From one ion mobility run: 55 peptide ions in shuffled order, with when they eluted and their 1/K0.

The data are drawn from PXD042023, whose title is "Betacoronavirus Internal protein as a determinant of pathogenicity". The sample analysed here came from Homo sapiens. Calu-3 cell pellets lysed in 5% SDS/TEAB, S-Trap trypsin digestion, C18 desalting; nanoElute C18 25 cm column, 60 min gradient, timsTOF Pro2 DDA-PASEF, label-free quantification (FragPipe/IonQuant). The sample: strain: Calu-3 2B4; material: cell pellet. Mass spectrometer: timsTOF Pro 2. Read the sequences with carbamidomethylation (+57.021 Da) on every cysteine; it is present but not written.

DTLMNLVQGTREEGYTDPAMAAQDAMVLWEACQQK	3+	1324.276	53.5	1.180
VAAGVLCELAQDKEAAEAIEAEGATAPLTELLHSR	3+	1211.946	52.0	1.353
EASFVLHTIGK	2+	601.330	28.8	0.940
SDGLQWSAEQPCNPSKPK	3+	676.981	24.9	0.861
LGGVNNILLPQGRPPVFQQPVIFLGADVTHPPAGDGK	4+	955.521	50.4	1.110
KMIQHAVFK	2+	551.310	12.0	0.879
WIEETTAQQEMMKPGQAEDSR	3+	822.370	31.0	0.970
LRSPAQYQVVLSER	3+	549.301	29.3	0.852
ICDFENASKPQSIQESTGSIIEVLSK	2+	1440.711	45.3	1.427
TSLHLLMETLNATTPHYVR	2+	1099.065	42.6	1.342
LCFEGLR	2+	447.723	31.2	0.792
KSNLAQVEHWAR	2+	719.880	19.5	0.977
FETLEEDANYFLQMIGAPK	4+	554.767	43.6	0.849
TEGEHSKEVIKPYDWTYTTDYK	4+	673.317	30.2	0.928
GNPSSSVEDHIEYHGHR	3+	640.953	15.6	0.878
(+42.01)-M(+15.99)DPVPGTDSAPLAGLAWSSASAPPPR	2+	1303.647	52.8	1.344
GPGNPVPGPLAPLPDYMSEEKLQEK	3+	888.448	42.6	1.031
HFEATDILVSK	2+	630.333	31.3	0.941
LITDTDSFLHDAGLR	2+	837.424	41.5	1.132
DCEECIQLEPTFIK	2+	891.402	43.3	1.091
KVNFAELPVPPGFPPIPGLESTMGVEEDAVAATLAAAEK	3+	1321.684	58.4	1.174
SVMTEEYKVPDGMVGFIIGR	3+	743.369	47.7	1.004
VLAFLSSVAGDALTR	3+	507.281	48.1	0.861
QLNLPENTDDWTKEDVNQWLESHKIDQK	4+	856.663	42.2	1.020
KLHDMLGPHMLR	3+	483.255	22.3	0.823
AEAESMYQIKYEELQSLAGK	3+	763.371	40.0	0.993
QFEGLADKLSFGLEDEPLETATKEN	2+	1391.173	46.8	1.397
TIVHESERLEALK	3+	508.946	21.6	0.829
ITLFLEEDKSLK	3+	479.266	37.4	0.810
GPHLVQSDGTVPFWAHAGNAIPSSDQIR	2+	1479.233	40.1	1.425
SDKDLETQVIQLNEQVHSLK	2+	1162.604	38.9	1.359
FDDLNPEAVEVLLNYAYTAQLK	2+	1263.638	56.9	1.361
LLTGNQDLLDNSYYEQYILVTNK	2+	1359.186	49.7	1.415
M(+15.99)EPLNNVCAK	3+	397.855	21.7	0.742
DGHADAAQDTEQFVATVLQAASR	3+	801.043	52.8	1.034
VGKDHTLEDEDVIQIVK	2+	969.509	33.2	1.153
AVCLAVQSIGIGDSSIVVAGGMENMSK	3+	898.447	49.1	1.177
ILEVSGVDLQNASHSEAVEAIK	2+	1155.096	39.1	1.405
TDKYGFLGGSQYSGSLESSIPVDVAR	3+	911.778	43.8	1.027
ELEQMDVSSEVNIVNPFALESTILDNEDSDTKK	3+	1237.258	54.0	1.125
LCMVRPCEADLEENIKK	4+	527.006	29.8	0.832
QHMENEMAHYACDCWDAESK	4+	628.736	29.5	0.860
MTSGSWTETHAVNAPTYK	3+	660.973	26.3	0.871
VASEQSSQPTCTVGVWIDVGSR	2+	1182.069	41.8	1.255
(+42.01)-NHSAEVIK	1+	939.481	31.6	1.239
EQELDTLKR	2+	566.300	15.4	0.889
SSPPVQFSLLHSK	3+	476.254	32.9	0.809
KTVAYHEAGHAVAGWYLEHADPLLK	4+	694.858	36.8	1.007
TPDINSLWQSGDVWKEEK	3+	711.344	42.9	0.969
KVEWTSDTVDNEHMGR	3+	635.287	21.5	0.882
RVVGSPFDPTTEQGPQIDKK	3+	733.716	27.1	0.963
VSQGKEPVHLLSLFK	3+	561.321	36.6	0.881
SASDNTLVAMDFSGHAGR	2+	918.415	33.0	1.176
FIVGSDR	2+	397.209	19.5	0.763
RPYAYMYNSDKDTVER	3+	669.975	19.7	0.891